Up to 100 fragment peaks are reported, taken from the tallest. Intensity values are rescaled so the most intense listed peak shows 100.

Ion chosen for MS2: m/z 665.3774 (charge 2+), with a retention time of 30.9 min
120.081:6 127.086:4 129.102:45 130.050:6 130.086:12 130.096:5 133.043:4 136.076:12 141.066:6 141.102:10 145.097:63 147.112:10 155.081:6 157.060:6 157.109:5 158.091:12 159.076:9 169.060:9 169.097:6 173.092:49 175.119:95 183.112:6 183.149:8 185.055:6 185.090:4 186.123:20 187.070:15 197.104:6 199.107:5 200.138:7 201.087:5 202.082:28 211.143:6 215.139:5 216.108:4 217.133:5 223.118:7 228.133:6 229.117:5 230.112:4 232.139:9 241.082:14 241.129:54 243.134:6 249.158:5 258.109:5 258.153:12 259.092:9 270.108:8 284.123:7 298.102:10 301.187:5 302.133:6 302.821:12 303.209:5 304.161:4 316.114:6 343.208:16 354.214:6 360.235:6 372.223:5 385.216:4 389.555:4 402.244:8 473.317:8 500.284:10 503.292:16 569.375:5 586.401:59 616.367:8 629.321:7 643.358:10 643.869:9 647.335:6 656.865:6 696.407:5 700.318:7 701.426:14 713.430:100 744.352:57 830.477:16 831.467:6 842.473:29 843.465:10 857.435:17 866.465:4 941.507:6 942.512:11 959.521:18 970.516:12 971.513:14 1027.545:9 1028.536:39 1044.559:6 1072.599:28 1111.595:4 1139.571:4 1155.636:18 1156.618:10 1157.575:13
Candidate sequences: {"TRIEEDLLGKR": 0.99}
Calculated monoisotopic mass: 1328.7412 Da
Precursor mass error: -0.7 ppm
Bond coverage: 9 of 10
Protein match: Aspartate ammonia-lyase (aspA, B4EXE5)
Species: Proteus mirabilis
Neutral mass: 1328.740 Da
Stretches of unproven order: T1-R2
Identified fragments:
ion	m/z
y1	175.119
y2	303.209
y3	360.235
y4	473.317
y5	586.401
y6	701.426
y7	830.477
y8	959.521
y9	1072.599
b2	258.153
b4	500.284
b5	629.321
b6	744.352
b7	857.435
b8	970.516
b9	1027.545
b10	1155.636
y1-H2O	157.109
y1-NH3	158.091
y3-NH3	343.208
y5-NH3	569.375
y8-H2O	941.507
b2-NH3	241.129
b3-NH3	354.214
precursor-NH3++	656.865
Likely interfering peptide: TAEGEEPLTQVR/2 at m/z 665.34, with b2 173.092, b3 302.133, y3 402.244, y4 503.292, y6 713.430, y7 842.473, y8 971.513, y9 1028.536, y10 1157.575

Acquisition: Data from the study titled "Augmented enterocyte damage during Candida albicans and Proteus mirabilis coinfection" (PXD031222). The study's record names Candida albicans and Proteus mirabilis HI4320. Recorded for this sample: strain: HI4320; medium: KBM cell culture medium; treatment: none (unconditioned medium); time: 5 h. Protein digestion was performed with trypsin. The instrument used was Q Exactive HF.